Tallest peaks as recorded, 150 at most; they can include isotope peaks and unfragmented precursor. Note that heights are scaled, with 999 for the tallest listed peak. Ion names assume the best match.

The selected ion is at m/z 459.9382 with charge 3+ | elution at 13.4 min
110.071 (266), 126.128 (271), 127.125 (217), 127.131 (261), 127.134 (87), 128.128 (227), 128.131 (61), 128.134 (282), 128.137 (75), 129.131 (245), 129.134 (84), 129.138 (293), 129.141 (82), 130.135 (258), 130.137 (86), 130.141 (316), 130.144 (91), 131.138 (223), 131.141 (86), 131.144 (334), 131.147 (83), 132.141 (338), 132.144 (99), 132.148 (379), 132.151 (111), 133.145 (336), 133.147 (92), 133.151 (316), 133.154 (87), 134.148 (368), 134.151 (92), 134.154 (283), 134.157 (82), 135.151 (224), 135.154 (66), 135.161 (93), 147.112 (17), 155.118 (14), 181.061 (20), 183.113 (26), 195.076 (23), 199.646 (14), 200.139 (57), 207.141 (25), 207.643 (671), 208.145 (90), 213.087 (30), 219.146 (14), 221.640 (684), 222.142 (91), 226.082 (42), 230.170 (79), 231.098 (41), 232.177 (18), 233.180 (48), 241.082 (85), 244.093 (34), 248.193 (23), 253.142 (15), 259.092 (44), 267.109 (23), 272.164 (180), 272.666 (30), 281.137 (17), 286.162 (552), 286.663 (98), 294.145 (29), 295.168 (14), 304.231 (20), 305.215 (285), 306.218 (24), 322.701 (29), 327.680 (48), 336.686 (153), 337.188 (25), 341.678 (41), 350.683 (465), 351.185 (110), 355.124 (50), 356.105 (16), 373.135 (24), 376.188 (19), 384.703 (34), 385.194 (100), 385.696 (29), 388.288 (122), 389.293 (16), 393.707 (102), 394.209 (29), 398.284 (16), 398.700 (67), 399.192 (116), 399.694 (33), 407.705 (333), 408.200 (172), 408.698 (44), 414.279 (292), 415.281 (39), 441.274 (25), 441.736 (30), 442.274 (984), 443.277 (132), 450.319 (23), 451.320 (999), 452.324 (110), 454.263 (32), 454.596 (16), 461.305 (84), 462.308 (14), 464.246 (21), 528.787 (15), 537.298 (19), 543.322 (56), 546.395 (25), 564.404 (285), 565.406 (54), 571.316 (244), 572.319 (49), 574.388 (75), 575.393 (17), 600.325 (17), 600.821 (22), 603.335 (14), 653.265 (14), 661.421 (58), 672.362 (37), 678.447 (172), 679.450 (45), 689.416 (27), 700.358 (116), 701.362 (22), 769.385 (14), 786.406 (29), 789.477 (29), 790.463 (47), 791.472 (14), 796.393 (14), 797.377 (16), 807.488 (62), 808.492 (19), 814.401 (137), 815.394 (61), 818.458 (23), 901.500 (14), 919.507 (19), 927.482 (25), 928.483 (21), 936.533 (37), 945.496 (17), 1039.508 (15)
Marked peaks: 451.320: y1 +K[+304.2071]; 807.488: y5; 936.533: y6 +E; 442.274: b1 +[+304.2071]-H; 221.640: b1^2; 571.316: b2 +E; 286.162: b2^2; 927.482: b6; 464.246: b6^2; 789.477: y5-H2O; 790.463: y5-NH3; 919.507: y6-NH3; 414.279: a1; 543.322: a2; 454.263: parent-NH3^3; 110.071: imm H; 305.215: tag ion; 126.128: reporter; 127.125: reporter; 127.131: reporter; 127.134: reporter; 128.128: reporter; 128.131: reporter; 128.134: reporter; 128.137: reporter; 129.131: reporter; 129.134: reporter; 129.138: reporter; 129.141: reporter; 130.135: reporter; 130.137: reporter; 130.141: reporter; 130.144: reporter; 131.138: reporter; 131.141: reporter; 131.144: reporter; 131.147: reporter; 132.141: reporter; 132.144: reporter; 132.148: reporter; 132.151: reporter; 133.145: reporter; 133.147: reporter; 133.151: reporter; 133.154: reporter; 134.148: reporter; 134.151: reporter; 134.154: reporter; 134.157: reporter; 135.151: reporter; 135.154: reporter; 135.161: reporter; 222.142: b1^2 isotope; 286.663: b2^2 isotope; 306.218: tag ion isotope; 415.281: a1 isotope; 443.277: b1 isotope; 452.324: y1 isotope; 454.596: parent-NH3^3 isotope; 572.319: b2 isotope; 791.472: y5-NH3 isotope; 808.492: y5 isotope; 928.483: b6 isotope
Proposed peptide: [+304.2071]-HEGLADK[+304.2071] (tentative, 45%)

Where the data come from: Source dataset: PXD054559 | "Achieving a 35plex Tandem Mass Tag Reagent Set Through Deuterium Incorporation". Organism(s): Homo sapiens. Sample details: material: cells. The digest was prepared with trypsin. Fragmented by HCD.